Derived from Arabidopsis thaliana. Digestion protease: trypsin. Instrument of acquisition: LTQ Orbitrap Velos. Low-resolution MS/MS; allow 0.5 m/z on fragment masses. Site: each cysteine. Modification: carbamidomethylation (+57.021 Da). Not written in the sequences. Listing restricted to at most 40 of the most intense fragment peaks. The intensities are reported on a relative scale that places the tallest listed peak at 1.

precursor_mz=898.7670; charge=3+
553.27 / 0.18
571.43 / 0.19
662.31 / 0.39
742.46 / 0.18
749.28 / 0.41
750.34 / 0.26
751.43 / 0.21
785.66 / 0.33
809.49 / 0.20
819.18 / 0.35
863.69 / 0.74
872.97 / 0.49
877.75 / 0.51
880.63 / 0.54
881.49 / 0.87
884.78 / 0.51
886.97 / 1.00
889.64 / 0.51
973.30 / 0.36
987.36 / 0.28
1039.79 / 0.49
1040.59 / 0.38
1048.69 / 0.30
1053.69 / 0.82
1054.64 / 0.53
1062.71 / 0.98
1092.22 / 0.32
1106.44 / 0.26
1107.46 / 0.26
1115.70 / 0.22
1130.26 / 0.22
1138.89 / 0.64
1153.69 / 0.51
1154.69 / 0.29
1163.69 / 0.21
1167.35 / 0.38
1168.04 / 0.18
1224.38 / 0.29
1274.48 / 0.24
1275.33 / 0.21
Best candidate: VASISLPTS(fo)CASAGTQCLISGWGNTK
Match confidence: doubtful, 15%
Other candidates: VASISLPT(fo)SCASAGTQCLISGWGNTK [doubtful, 5%]; VASISLPTSCAS(fo)AGTQCLISGWGNTK [doubtful, 5%]; anything else [leaning, 75%]
Same sequence; the site is what is uncertain.
Precursor neutral mass: 2693.279 Da
Annotated peaks, taking the likeliest candidate:
1062.71	y20^2
1138.89	b22^2
749.28	y7
662.31	y6
1167.35	b23^2
973.30	b19^2
1224.38	b24^2
750.34	y7+i
1274.48	b25^2
1115.70	b11
571.43	b6
553.27	b6-H2O